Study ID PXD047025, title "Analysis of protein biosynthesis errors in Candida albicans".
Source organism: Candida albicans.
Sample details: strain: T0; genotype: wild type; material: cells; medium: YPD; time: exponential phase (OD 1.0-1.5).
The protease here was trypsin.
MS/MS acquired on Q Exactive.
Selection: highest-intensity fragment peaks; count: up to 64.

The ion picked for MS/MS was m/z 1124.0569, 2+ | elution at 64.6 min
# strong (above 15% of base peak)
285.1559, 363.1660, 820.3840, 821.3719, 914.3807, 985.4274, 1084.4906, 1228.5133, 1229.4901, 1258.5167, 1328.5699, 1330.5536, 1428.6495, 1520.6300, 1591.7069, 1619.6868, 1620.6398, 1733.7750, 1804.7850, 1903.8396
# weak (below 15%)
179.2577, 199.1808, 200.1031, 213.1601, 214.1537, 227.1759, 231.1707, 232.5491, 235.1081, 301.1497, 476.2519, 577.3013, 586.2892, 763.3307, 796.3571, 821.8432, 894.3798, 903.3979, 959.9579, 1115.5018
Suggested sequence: YAQITNEPDRDGC(+57.02)VNAVLLV - firm, 99%
Modifications: carbamidomethylation on C13
Monoisotopic mass: 2246.1001 Da
Error: -0.4 ppm
Backbone bonds with an ion: 11 of 19
Peak annotations: 231.17 [y2]; 235.11 [b2]; 363.17 [b3]; 476.25 [b4]; 577.30 [b5]; 820.38 [b7]; 1520.63 [b13]; 1619.69 [b14]; 1733.78 [b15]; 1804.79 [b16]; 1903.84 [b17]; 213.16 [y2-H2O]; 894.38 [b16-NH3^2]; 199.18 [LL-CO internal]; 200.10 [AQ internal]; 227.18 [LL internal]; 285.16 [VNA internal]